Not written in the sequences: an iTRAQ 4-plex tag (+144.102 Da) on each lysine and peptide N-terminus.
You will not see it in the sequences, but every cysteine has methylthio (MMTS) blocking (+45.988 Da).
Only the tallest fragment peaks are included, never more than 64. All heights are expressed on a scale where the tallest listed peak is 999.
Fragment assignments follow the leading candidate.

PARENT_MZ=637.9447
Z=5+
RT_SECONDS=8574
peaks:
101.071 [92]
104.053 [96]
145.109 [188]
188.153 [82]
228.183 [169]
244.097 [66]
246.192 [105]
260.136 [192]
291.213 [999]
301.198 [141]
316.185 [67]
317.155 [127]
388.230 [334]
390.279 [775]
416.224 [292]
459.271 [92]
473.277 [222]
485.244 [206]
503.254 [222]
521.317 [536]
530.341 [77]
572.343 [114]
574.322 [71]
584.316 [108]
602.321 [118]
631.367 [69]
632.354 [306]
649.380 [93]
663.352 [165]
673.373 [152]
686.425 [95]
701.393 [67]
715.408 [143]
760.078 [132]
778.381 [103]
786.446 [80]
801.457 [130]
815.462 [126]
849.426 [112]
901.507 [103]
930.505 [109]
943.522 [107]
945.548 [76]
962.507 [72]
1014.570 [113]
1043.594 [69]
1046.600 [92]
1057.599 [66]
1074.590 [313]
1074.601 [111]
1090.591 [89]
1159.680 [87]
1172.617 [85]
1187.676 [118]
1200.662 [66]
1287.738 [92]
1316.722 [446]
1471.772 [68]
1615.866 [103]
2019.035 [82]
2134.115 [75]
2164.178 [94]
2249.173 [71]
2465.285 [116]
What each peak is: 101.07 immonium Q, 104.05 immonium M, 145.11 intact tag, 260.14 b1, 291.21 y1, 317.16 b2, 388.23 a3, 390.28 y2, 416.22 b3, 473.28 b7++, 485.24 b4-H2O, 503.25 b4, 521.32 y3, 530.34 internal SVAK, 584.32 b5-H2O, 602.32 b5, 631.37 y4-H2O, 632.35 y4-NH3, 649.38 y4, 663.35 internal KFEN, 715.41 b11++, 760.08 b17+++, 945.55 b7, 1046.60 a8, 1074.60 b8, 1159.68 a9, 1187.68 b9, 1316.72 b10, 1615.87 b13, 2164.18 b16
Candidate peptides:
- DGVSVAKEIELADKFENMGAQMVK 99%
Modifications: only the fixed ones
Molecular formula: C128[13C]12H233N33[15N]4O42S2
Theoretical neutral mass: 3184.6959 Da
Explained intensity: 66%
Cleavages seen: 17 of 23
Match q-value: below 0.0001
Protein: Chaperonin GroEL (groEL, B5EN19)
Location: 52-75
Species: Acidithiobacillus ferrooxidans
Precursor neutral mass: 3184.687 Da
Order not shown by the fragments: A6-K7, A12-D13, K14-E16, M18-A20

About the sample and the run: Species: Acidithiobacillus ferrooxidans ATCC 53993. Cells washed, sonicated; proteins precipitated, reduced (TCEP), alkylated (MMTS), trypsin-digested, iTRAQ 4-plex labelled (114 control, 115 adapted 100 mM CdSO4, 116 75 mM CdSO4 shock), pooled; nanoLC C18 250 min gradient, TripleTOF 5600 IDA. Recorded for this sample: strain: ATCC 53993; material: cells; itraq mix: control (114), adapted to 100 mM CdSO4 (115), 60 min shock in 75 mM CdSO4 (116). Enzymatic digestion was performed using trypsin. Measurements were performed with TripleTOF 5600 as the instrument.